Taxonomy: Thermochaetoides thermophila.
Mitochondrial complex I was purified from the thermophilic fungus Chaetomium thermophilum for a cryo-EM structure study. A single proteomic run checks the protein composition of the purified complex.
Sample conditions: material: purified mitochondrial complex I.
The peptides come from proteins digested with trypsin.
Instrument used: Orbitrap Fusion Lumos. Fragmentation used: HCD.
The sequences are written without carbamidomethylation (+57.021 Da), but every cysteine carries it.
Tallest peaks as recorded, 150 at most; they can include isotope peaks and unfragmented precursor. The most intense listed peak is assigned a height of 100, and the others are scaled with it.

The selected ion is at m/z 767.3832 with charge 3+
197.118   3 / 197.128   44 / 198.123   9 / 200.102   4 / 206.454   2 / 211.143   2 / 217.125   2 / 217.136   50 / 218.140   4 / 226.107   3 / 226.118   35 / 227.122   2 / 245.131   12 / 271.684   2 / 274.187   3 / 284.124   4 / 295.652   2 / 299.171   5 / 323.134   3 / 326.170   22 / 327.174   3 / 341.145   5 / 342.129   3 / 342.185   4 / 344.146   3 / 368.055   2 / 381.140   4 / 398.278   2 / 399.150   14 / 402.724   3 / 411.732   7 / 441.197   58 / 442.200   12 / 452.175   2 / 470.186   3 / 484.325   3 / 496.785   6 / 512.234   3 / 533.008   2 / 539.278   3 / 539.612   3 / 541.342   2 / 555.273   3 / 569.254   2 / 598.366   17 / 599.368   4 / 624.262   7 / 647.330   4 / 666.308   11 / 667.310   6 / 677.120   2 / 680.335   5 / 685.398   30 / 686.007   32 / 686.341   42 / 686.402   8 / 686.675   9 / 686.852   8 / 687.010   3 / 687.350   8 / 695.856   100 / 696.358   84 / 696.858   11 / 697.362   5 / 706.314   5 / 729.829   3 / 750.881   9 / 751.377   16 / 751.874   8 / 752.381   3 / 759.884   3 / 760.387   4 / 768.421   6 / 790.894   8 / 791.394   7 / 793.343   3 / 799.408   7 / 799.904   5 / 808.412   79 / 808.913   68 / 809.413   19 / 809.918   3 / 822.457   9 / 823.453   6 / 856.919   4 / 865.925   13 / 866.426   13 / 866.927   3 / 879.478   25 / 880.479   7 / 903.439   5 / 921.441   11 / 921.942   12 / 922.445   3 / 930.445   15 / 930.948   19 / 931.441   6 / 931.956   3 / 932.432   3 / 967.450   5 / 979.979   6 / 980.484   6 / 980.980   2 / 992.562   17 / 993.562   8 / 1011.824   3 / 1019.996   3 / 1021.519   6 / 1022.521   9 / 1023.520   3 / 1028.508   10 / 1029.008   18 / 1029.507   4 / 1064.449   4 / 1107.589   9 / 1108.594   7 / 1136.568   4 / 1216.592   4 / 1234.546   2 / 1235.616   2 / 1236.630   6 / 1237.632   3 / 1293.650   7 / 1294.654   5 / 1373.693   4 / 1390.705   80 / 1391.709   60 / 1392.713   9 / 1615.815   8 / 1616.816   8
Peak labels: y2 +VR (274.187) | y4 +PL (484.325) | y5 +G (541.342) | y6 +G (598.366) | y7 +S (685.398) | y8 +H (822.457) | y8^2 (411.732) | y9 +G (879.478) | y10 +L (992.562) | y10^2 (496.785) | y11 +D (1107.589) | y12 +E (1236.630) | y13 +G (1293.650) | y13^2 (647.330) | y14 +P (1390.705) | y14^2 (695.856) | y15^2 +Q (759.884) | y16 +P (1615.815) | y16^2 (808.412) | y17^2 +D (865.925) | y18^2 +E (930.445) | y19^2 +V (979.979) | y20^2 +P (1028.508) | y20^3 (686.007) | b2 +ML (245.131) | b3 +P (342.185) | y8-18^2 (402.724) | y14-18^2 (686.852) | y15-18^2 (750.881) | y15-17^2 (751.377) | y16-18^2 (799.408) | y17-18^2 (856.919) | y18-18^2 (921.441) | y20-17^2 (1019.996) | a2 (217.136) | PV internal (197.128) | PQ-28 internal (198.123) | LP internal (211.143) | PQ internal (226.118) | PGE internal (284.124) | PVE internal (326.170) | DPQ internal (341.145) | EDP internal (342.129) | VED internal (344.146) | PGED internal (399.150) | PVED internal (441.197) | EDPQ internal (470.186) | PGEDL internal (512.234) | PGEDLG internal (569.254) | PQPGED internal (624.262) | PVEDPQ internal (666.308) | a2 M+1 (218.140) | PQ internal M+1 (227.122) | PVE internal M+1 (327.174) | PVED internal M+1 (442.200) | y6 M+1 (599.368) | PVEDPQ internal M+1 (667.310) | y20^3 M+1 (686.341) | y7 M+1 (686.402) | y20^3 M+2 (686.675) | y20^3 M+3 (687.010) | y14-18^2 M+1 (687.350) | y14^2 M+1 (696.358) | y14^2 M+2 (696.858) | y14^2 M+3 (697.362) | y15-17^2 M+1 (751.874) | y15-17^2 M+2 (752.381) | y15^2 M+1 (760.387) | y16-18^2 M+1 (799.904) | y16^2 M+1 (808.913) | y16^2 M+2 (809.413) | y16^2 M+3 (809.918) | y8 M+1 (823.453) | y17^2 M+1 (866.426) | y17^2 M+2 (866.927) | y9 M+1 (880.479) | y18-18^2 M+1 (921.942) | y18-18^2 M+2 (922.445) | y18^2 M+1 (930.948) | y19^2 M+1 (980.484) | y19^2 M+2 (980.980) | y10 M+1 (993.562) | y20^2 M+1 (1029.008) | y20^2 M+2 (1029.507) | y11 M+1 (1108.594) | y12 M+1 (1237.632) | y13 M+1 (1294.654) | y14 M+1 (1391.709) | y14 M+2 (1392.713) | y16 M+1 (1616.816)
Potential peptides:
1. MLPVEDPQPGEDLGHSGGPLVR (prob. 0.99)
Modifications: none
Chemical formula: C99H158N28O33S
Monoisotopic mass: 2299.1267 Da
Precursor error: +0.5 ppm
Share of listed intensity explained: 90%
Bond coverage: 18 of 21
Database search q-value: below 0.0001
Source protein: Pantoate--beta-alanine ligase (CTHT_0031170, G0S4J3)
Protein's organism: Chaetomium thermophilum
Measured neutral mass: 2299.128 Da
Order not fixed by the main ion series: M1-L2, P19-L20, V21-R22